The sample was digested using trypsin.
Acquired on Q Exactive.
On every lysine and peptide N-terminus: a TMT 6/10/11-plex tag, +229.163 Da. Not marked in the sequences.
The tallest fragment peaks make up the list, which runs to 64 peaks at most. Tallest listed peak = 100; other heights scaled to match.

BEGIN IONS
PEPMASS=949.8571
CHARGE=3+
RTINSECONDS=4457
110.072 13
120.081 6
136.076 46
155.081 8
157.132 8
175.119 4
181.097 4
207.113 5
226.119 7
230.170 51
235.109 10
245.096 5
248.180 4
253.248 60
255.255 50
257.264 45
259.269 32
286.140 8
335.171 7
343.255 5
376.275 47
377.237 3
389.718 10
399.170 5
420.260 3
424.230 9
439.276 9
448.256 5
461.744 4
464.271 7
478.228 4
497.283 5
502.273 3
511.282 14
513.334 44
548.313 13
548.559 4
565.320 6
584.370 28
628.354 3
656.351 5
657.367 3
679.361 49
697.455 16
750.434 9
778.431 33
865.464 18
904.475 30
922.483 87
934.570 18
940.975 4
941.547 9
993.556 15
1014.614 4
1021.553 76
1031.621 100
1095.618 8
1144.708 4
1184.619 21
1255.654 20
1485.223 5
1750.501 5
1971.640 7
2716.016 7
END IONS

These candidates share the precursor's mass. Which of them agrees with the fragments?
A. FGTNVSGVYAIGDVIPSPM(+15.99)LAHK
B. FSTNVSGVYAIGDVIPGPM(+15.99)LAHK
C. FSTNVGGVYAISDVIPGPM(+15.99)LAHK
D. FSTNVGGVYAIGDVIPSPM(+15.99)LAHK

FSTNVSGVYAIGDVIPGPM(+15.99)LAHK, labeled B. Matched b and y ion counts: 6 for A, 17 for B, 12 for C and 10 for D.

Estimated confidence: firm, 99%
Peak assignments: 376.275 y1; 513.334 y2; 584.370 y3; 697.455 y4; 941.547 y6; 1095.618 y8; 548.313 y8^2; 377.237 b1; 464.271 b2; 565.320 b3; 679.361 b4; 778.431 b5; 865.464 b6; 922.483 b7; 1021.553 b8; 1184.619 b9; 1255.654 b10; 934.570 y7-CH4SO; 1031.621 y8-CH4SO; 1144.708 y9-CH4SO; 904.475 b7-H2O; 750.434 a5; 993.556 a8; 155.081 int(PG); 207.113 int(YA-CO); 235.109 int(YA); 245.096 int(PM(+15.99)); 286.140 int(IGD); 399.170 int(PGPM(+15.99)); 110.072 H immonium; 120.081 F immonium; 136.076 Y immonium; 230.170 whole tag